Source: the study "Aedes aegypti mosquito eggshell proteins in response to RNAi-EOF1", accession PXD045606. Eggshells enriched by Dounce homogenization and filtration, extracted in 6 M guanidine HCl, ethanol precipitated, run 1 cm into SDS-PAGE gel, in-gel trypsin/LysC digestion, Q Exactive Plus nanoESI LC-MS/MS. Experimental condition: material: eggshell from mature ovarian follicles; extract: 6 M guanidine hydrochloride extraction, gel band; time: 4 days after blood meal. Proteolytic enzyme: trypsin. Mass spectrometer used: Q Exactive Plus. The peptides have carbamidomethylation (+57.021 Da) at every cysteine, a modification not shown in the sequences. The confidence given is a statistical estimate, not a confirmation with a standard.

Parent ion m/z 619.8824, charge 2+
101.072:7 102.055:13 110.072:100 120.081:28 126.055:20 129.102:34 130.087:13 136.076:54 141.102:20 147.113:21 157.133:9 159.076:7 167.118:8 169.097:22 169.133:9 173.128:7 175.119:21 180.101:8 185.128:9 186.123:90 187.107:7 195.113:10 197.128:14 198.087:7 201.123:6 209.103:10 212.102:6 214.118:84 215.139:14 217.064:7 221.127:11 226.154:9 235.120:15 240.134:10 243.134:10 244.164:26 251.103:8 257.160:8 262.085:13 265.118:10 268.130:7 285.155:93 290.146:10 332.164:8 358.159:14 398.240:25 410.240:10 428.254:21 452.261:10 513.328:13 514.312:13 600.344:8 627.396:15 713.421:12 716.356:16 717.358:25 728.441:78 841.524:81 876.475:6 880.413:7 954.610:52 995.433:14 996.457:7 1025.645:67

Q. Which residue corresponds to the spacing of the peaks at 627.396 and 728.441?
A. The match is threonine (T): gap 101.045, residue mass 101.048.

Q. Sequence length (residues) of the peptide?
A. Its length is 11 residues.

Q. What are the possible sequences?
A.
1) NVALITLNRPK - 0.99

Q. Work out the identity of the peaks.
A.
m/z 285.155: b3
m/z 186.123: a2
m/z 214.118: b2
m/z 841.524: y7
m/z 728.441: y6
m/z 1025.645: y9
m/z 954.610: y8
m/z 129.102: y1-H2O
m/z 244.164: y2
m/z 398.240: b4
m/z 147.113: y1
m/z 627.396: y5
m/z 215.139: internal IT
m/z 197.128: internal IT-H2O
m/z 514.312: y4
m/z 130.087: y1-NH3
m/z 513.328: y9++
m/z 157.133: internal AL-CO
m/z 185.128: internal AL
m/z 226.154: y2-H2O
m/z 257.160: a3
m/z 268.130: b3-NH3

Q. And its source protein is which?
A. Probable enoyl-CoA hydratase, mitochondrial (5563904, Q17E10), residues 48 to 58.

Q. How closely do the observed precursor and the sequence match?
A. A theoretical m/z of 619.8826 puts the error at -0.3 ppm.